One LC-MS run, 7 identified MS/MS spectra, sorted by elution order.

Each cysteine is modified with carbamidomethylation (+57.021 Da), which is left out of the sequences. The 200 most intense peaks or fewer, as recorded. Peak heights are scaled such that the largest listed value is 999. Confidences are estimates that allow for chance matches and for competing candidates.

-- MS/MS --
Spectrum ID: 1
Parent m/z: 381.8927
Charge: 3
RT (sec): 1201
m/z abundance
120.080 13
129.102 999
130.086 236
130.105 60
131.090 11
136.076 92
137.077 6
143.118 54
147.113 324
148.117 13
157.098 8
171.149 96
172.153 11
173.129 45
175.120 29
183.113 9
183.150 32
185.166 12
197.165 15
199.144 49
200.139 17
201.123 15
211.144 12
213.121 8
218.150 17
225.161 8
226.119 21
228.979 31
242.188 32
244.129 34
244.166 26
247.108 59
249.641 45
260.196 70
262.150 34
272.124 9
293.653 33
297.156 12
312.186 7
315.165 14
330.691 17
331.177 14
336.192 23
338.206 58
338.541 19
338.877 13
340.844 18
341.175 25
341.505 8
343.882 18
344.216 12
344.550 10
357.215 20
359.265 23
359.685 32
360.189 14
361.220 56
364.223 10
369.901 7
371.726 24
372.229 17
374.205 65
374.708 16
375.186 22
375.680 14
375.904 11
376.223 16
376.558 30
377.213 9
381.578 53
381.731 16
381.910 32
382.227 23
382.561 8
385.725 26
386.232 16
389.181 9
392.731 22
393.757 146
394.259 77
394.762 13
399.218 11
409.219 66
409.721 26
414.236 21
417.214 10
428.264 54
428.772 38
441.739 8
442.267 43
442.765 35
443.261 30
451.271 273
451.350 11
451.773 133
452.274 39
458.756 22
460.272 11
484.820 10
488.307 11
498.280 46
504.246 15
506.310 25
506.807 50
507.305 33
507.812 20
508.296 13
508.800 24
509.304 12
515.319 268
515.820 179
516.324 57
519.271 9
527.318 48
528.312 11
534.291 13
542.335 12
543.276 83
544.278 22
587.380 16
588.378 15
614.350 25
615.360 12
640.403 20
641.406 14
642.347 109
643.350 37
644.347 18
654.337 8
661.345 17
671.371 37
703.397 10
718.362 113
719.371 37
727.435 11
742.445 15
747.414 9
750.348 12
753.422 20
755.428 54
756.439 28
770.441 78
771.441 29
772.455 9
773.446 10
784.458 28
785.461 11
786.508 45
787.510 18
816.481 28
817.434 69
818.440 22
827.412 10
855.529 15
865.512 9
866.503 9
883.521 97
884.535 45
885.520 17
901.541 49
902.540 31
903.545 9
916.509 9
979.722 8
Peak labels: y1 +R (175.12); y2 +S (262.15); y3 +V (361.22); y4 +H (498.28); y4^2+ (249.64); y5 +Y (661.35); y5^2+ (331.18); y6 +G (718.36); y6^2+ (359.69); y7 +V (817.43); y7^2+ (409.22); y8 +V (916.51); y8^2+ (458.76); y9^2+ +V (508.30); b2-NH3 (211.14); b8-NH3 (865.51); precursor-NH3^3+ (376.22); Imm-Y (136.08); Imm-Y M+1 (137.08); y6^2+ M+1 (360.19); y7^2+ M+1 (409.72); y6 M+1 (719.37); y7 M+1 (818.44)
Matches:
  KVVVGYHVSR - 0.90

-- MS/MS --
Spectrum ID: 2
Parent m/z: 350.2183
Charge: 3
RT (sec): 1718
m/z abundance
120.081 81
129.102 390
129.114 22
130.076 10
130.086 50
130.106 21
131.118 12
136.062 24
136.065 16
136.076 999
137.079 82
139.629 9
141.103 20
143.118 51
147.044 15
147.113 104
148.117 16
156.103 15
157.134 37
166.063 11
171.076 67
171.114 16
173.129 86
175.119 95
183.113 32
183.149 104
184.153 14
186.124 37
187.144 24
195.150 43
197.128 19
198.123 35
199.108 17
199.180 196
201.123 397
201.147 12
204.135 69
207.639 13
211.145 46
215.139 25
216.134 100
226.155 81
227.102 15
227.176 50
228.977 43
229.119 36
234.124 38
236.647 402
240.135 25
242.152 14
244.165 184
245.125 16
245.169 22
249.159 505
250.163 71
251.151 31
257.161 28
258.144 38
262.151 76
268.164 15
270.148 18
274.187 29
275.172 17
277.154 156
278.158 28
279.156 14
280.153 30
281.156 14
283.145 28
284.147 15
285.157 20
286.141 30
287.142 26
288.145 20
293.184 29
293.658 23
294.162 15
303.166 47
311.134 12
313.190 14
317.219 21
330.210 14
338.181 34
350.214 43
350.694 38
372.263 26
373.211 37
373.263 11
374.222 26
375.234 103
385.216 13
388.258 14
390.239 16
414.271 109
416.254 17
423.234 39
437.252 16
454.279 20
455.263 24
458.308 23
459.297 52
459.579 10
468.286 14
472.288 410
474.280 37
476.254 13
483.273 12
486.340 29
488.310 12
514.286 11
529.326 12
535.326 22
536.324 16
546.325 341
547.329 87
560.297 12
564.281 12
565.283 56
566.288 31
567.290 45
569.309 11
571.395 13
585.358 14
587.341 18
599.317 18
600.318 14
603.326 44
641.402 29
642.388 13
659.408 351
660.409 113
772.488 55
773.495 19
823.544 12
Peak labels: y1 +K (147.11); y2 +P (244.17); y3 +K (372.26); y4 +S (459.30); y5 +S (546.33); y6 +L (659.41); y6^2+ (330.21); y7 +L (772.49); y8^2+ +Y (468.29); b2 +LY (277.15); b3 +L (390.24); y1-H2O (129.10); y1-NH3 (130.09); y2-H2O (226.16); y6-H2O (641.40); y6-NH3 (642.39); a2 (249.16); internal-SSK-H2O (285.16); internal-SSK (303.17); internal-SKP (313.19); internal-LSSK (416.25); Imm-Y (136.08); Imm-Y M+1 (137.08); y1 M+1 (148.12); y2 M+1 (245.17); a2 M+1 (250.16); b2 M+1 (278.16); y3 M+1 (373.26); y5 M+1 (547.33); y6 M+1 (660.41); y7 M+1 (773.50)
Matches:
  LYLLSSKPK - 0.99

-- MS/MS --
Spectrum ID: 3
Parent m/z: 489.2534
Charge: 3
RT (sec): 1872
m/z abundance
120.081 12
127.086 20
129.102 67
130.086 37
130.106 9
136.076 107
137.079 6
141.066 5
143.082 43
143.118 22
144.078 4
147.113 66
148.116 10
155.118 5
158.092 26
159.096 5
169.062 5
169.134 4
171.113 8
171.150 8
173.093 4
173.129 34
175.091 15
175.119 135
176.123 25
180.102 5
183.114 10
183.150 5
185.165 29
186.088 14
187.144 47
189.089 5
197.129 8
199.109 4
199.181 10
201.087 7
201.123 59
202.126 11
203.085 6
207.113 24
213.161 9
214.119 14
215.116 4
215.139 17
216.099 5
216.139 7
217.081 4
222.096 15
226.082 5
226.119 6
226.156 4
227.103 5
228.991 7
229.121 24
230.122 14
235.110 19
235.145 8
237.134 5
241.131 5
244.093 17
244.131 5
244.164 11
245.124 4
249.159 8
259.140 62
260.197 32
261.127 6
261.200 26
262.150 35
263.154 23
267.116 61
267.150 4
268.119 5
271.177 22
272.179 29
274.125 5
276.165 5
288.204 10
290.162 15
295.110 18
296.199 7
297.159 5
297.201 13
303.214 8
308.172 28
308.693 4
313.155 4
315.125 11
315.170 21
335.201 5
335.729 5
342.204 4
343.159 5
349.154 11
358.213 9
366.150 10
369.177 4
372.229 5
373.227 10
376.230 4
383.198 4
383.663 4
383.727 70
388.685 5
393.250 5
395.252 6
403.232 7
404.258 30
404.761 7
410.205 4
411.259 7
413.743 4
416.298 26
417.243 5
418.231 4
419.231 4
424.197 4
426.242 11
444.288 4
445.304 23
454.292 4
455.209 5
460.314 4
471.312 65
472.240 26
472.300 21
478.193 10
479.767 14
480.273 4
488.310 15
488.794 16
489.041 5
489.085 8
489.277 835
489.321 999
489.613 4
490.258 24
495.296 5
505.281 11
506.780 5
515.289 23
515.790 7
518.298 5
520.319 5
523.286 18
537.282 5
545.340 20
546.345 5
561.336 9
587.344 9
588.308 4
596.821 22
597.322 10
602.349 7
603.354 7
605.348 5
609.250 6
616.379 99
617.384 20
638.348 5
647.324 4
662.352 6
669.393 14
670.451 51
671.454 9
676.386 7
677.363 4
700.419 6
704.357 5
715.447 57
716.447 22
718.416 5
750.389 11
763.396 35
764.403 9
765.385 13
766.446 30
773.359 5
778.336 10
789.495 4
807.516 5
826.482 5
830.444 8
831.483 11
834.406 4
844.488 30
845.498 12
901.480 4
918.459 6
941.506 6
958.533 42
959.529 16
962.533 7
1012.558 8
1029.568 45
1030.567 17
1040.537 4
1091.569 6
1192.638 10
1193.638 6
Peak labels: y1 +K (147.11); y2 +R (303.21); y3 +I (416.30); y4 +E (545.34); y5 +A (616.38); y5^2+ (308.69); y6 +V (715.45); y7 +E (844.49); y8 +N (958.53); y8^2+ (479.77); y9 +A (1029.57); y9^2+ (515.29); y10 +Y (1192.64); y10^2+ (596.82); b2 +AA (143.08); b3 +M (274.13); y1-H2O (129.10); y1-NH3 (130.09); y7-H2O (826.48); y7-H2O^2+ (413.74); y8-NH3 (941.51); y9-NH3^2+ (506.78); y10-NH3^2+ (588.31); internal-NEV (343.16); internal-YAN (349.15); internal-AMY (366.15); internal-YANE (478.19); Imm-Y (136.08); y1-H2O M+1 (130.11); Imm-Y M+1 (137.08); y1 M+1 (148.12); y8^2+ M+1 (480.27); y9^2+ M+1 (515.79); y4 M+1 (546.35); y10^2+ M+1 (597.32); y5 M+1 (617.38); y6 M+1 (716.45); y7 M+1 (845.50); y8 M+1 (959.53); y9 M+1 (1030.57); y10 M+1 (1193.64)
Matches:
  AAMYANEVAEIRK - 0.99

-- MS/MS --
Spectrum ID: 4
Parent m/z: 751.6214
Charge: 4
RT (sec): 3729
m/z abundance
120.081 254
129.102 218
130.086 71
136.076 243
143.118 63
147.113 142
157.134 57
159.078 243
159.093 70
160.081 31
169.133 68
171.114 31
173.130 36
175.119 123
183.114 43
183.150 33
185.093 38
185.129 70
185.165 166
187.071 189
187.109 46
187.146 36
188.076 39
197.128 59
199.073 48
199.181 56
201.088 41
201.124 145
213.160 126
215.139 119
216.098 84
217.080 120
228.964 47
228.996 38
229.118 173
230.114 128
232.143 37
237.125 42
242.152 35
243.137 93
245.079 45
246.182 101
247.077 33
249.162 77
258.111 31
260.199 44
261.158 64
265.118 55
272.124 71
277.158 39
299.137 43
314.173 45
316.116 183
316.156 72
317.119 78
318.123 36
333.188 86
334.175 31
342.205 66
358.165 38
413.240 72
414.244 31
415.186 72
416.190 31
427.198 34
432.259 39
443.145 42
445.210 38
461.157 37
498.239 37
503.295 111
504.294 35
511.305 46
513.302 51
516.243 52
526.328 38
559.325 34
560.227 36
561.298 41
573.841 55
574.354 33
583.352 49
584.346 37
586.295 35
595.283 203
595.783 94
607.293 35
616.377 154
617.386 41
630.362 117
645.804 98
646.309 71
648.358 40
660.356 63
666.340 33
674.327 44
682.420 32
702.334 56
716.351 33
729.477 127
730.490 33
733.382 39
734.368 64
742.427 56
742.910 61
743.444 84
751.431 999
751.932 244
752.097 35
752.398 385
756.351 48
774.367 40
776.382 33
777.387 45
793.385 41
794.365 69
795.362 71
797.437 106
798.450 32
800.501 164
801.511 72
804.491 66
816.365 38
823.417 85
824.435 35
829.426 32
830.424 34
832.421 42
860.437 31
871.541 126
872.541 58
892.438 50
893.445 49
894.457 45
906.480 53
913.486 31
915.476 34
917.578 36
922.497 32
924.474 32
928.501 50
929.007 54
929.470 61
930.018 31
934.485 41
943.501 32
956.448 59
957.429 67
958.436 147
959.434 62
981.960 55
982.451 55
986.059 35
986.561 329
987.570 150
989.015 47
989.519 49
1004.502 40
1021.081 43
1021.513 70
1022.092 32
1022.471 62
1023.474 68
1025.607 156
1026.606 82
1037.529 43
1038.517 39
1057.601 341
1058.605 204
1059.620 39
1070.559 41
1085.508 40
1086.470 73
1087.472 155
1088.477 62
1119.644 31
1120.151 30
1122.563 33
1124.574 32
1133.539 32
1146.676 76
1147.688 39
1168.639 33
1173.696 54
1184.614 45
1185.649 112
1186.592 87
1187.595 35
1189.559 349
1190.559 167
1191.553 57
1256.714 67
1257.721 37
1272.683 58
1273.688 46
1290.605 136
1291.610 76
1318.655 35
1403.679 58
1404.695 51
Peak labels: y1 +K (147.11); y2 +N (261.16); y4 +HI (511.31); y5 +H (648.36); y6 +E (777.39); y10 (1189.56); y10^2+ (595.28); y11 +T (1290.61); y11^2+ (645.80); y12 +L (1403.68); y17^2+ (981.96); y18^2+ +I (1038.52); b2 +VL (213.16); b3 +E (342.21); b4 +A (413.24); b5 +L (526.33); b6 +G (583.35); b7 +V (682.42); b8 +D (797.44); y1-H2O (129.10); y1-NH3 (130.09); y7-NH3^2+ (445.21); a2 (185.17); b4 M+1 (414.24); y10^2+ M+1 (595.78); y11^2+ M+1 (646.31); y10 M+1 (1190.56); y10 M+2 (1191.55); y11 M+1 (1291.61)
Matches:
  VLEALGVDMIDESEVLTPADEEHHINK - 0.99

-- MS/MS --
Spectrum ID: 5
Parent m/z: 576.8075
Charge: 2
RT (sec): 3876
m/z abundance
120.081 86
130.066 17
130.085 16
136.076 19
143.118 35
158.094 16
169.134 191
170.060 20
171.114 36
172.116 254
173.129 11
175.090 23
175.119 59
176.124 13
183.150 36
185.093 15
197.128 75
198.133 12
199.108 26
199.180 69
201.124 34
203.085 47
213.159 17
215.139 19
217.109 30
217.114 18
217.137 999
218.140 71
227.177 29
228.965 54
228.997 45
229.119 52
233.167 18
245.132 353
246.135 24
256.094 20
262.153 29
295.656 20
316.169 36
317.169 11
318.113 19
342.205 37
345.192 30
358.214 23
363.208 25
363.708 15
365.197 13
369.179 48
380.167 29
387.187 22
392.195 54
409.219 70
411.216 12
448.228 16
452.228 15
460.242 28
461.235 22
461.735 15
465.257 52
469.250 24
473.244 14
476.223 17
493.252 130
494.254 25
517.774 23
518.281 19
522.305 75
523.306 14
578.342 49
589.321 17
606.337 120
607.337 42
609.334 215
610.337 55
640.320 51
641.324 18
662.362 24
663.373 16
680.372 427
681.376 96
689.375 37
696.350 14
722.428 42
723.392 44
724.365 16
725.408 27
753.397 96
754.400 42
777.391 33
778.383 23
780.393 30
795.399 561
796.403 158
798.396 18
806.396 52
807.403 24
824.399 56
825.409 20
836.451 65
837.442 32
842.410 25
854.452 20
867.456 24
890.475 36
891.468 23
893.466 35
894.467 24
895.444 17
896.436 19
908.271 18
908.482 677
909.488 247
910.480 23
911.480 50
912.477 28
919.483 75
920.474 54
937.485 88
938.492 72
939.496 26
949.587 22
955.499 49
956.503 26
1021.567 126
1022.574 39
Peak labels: y1 +R (175.12); y2 +S (262.15); y3 +F (409.22); y4 +I (522.31); y5 +S (609.33); y6 +A (680.37); y7 +D (795.40); y8 +L (908.48); y9 +I (1021.57); b2 +MI (245.13); b3 +L (358.21); b4 +D (473.24); y1-NH3 (158.09); y3-NH3 (392.20); y6-H2O (662.36); y7-H2O (777.39); y8-H2O (890.48); a2 (217.14); internal-SI-CO (173.13); internal-IL-CO (199.18); internal-SI (201.12); internal-IL (227.18); internal-LD (229.12); internal-ILD (342.21); internal-LDAS (387.19); Imm-F (120.08); y1 M+1 (176.12); a2 M+1 (218.14); b2 M+1 (246.14); y4 M+1 (523.31); y5 M+1 (610.34); y6 M+1 (681.38); y7 M+1 (796.40); y8 M+1 (909.49); y9 M+1 (1022.57)
Matches:
  MILDASIFSR - 0.99

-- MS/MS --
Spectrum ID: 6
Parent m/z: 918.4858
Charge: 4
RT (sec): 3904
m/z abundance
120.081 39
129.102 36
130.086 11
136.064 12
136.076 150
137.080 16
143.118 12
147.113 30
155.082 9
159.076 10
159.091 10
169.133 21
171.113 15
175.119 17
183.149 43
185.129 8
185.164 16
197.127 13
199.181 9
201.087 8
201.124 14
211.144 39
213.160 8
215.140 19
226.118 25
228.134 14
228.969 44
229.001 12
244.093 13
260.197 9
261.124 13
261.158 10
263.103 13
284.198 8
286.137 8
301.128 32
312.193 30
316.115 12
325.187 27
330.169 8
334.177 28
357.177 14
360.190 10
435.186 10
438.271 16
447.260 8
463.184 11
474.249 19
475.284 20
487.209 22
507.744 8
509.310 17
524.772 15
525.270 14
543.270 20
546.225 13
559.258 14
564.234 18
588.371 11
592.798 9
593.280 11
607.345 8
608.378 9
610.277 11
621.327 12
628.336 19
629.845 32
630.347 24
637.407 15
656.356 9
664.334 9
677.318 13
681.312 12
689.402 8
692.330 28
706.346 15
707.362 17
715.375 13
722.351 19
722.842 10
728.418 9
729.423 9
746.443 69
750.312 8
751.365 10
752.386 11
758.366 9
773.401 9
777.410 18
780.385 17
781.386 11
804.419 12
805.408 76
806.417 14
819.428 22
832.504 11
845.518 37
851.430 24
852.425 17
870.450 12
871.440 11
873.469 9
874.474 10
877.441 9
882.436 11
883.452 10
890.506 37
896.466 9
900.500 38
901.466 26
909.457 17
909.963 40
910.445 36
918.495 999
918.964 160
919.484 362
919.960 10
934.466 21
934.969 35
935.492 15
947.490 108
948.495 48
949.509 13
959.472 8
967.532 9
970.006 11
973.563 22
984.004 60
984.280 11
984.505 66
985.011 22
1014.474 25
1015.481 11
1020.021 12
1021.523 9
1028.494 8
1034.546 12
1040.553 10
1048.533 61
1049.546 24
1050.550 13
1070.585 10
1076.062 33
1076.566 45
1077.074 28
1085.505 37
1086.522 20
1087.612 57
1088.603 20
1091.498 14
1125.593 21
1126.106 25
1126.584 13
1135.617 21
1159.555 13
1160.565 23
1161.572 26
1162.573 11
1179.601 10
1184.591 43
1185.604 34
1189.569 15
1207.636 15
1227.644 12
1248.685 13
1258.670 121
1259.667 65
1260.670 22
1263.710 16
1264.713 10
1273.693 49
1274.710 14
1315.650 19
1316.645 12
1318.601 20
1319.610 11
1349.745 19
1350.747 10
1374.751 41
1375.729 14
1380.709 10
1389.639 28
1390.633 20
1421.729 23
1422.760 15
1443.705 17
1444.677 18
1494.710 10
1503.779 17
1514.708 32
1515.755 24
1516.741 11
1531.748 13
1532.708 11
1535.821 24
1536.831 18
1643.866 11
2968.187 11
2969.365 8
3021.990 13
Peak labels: y1 +K (147.11); y5 (621.33); y8 +PQT (947.49); y8^2+ (474.25); y9 +T (1048.53); y9^2+ (524.77); y11 +PI (1258.67); y11^2+ (629.85); y12 +Y (1421.73); b6 (610.28); b7 +A (681.31); b8 +V (780.39); b9 +A (851.43); b10 +Y (1014.47); b10^2+ (507.74); b11 +A (1085.51); b11^2+ (543.27); b12 +V (1184.59); b12^2+ (592.80); b13 +M (1315.65); b14 +Q (1443.71); b14^2+ (722.35); b15 +A (1514.71); b17^2+ +KP (870.45); b18^2+ +Q (934.47); b19^2+ +V (984.00); b20^2+ +L (1040.55); b21^2+ +A (1076.06); b22^2+ +V (1125.59); y1-H2O (129.10); y1-NH3 (130.09); y13-NH3 (1503.78); y13-NH3^2+ (752.39); y19-NH3^2+ (1070.59); internal-VLA (284.20); internal-PIT (312.19); internal-PQV (325.19); internal-VAY (334.18); internal-VYP (360.19); internal-PQVL (438.27); internal-LAVY (447.26); internal-PQVLA (509.31); internal-PQTTM (559.26); internal-PQVLAV (608.38); Imm-Y (136.08); Imm-Y M+1 (137.08); y9^2+ M+1 (525.27); y11^2+ M+1 (630.35); b8 M+1 (781.39); b18^2+ M+1 (934.97); y8 M+1 (948.50); b19^2+ M+1 (984.51); b19^2+ M+2 (985.01); b10 M+1 (1015.48); b21^2+ M+1 (1076.57); b21^2+ M+2 (1077.07); b12 M+1 (1185.60); y11 M+1 (1259.67); y11 M+2 (1260.67); b13 M+1 (1316.65)
Matches:
  AMVGNHAVAYAVMQAKPQVLAVYPITPQTTMLEK - 0.98

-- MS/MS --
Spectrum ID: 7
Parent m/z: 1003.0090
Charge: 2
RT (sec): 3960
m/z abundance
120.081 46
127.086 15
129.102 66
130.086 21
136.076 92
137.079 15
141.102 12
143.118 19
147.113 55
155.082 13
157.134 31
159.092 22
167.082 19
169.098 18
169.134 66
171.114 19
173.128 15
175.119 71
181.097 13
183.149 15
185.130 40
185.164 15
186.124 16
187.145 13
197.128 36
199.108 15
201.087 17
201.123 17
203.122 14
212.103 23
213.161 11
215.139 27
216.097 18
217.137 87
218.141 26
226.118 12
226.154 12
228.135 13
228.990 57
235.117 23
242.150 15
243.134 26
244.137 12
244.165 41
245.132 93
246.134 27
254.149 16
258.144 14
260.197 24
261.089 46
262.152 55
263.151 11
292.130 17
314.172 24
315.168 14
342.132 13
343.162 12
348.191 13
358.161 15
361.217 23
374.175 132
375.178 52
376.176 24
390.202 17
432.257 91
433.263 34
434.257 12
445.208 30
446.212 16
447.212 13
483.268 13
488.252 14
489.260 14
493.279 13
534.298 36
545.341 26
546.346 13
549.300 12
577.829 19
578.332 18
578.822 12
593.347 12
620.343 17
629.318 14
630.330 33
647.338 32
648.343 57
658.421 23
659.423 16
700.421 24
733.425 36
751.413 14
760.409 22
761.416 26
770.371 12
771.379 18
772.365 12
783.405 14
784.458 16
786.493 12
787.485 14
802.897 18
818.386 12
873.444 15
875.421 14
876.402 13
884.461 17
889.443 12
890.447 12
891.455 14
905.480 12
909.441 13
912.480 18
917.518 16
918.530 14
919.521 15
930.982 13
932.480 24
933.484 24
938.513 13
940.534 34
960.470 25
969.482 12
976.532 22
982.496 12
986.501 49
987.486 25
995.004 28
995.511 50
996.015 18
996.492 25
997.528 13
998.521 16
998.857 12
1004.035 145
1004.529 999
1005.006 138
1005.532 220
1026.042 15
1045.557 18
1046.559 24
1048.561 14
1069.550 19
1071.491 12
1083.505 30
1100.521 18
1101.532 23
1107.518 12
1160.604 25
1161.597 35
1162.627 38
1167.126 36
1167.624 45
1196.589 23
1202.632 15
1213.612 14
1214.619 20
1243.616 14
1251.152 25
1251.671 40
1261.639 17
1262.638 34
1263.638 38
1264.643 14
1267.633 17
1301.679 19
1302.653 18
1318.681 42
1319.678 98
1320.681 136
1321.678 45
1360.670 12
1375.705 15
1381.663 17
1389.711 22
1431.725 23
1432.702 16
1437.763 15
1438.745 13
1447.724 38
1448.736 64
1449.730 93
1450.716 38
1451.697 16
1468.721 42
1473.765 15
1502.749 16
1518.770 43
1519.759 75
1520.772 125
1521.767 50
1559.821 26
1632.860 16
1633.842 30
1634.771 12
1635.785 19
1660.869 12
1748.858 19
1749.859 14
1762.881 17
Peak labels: y1 +R (175.12); y2 +S (262.15); y3 +V (361.22); y4 +A (432.26); y5 +I (545.34); y6 +L (658.42); y7 +Q (786.49); y8 +M (917.52); y9 +E (1046.56); y10 +N (1160.60); y12 +GT (1318.68); y13 +E (1447.72); y14 +A (1518.77); b2 +IM (245.13); b3 +E (374.18); a2 (217.14); internal-AVS (258.14); internal-EIA (314.17); a2 M+1 (218.14); b2 M+1 (246.13); b3 M+1 (375.18); y4 M+1 (433.26); y5 M+1 (546.35); y6 M+1 (659.42); y10 M+1 (1161.60); y13 M+1 (1448.74); y13 M+2 (1449.73)
Matches:
  IMEIAEGTNEMQLIAVSR - 0.99

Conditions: Recorded for this sample: organism: Metallosphaera javensis; material: whole cells; treatment: none (host monoculture). Proteolysis was carried out with trypsin. Instrument used: Orbitrap Exploris 480. Fragmentation used: HCD.